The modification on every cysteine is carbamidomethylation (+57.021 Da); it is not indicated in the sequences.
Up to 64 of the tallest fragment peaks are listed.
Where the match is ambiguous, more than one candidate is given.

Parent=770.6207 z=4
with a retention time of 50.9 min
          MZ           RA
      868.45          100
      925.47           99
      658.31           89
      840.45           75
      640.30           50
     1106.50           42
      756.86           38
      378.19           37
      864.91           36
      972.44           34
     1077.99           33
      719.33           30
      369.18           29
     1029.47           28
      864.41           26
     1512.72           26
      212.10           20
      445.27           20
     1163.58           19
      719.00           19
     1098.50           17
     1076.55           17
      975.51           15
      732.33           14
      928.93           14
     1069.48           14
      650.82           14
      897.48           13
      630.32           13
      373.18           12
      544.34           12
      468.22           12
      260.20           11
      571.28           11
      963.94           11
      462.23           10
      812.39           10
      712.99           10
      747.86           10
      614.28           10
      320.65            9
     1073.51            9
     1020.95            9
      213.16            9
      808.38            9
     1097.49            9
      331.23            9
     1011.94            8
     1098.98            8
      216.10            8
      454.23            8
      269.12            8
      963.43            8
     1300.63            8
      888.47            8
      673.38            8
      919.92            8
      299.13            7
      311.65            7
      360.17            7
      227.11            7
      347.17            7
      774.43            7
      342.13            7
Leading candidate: SREPTSPIGPNSESQPDHSTSNTEVNAIK (99%)
PTMs: none
Molecular formula: C126H203N39O51
Theoretical neutral mass: 3078.4490 Da
Error: +1.5 ppm
Matched intensity: 89%
Bonds covered: 22 of 28
Protein: Beta/gamma crystallin 'Greek key' domain-containing protein (A0A671WJC7)
Residues whose order the peaks leave open: S1-E3, P4-T5, S14-Q15, P16-D17, I28-K29
Peak assignments: y2 260.20, y3 331.23, y4 445.27, y5 544.34, y6 673.38, y7 774.43, y8 888.47, y9 975.51, y10 1076.55, y11 1163.58, y12 1300.63, y12^2 650.82, y14 1512.72, y14^2 756.86, y16^2 864.41, y17^2 928.93, y18^2 972.44, y19^2 1029.47, y20^2 1077.99, y20^3 719.00, y21^2 1106.50, b3 373.18, b5 571.28, b6 658.31, b7^2 378.19, b8 868.45, b9 925.47, y14-H2O^2 747.86, y15-NH3^2 812.39, y17-H2O^2 919.92, y18-H2O^2 963.43, y18-NH3^2 963.94, y19-NH3^2 1020.95, y20-NH3^2 1069.48, y21-H2O^2 1097.49, b2-NH3 227.11, b6-H2O 640.30, b6-H2O^2 320.65, b7-H2O^2 369.18, b9-H2O^2 454.23, a6 630.32, a8 840.45, a9 897.48, internal PN 212.10, internal SQ 216.10, internal GPN 269.12, internal PNS 299.13, y20^3+i 719.33, y16^2+i 864.91

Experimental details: The sample was taken from Sparus aurata. Proteins were digested with trypsin. Spectra were acquired on Q Exactive.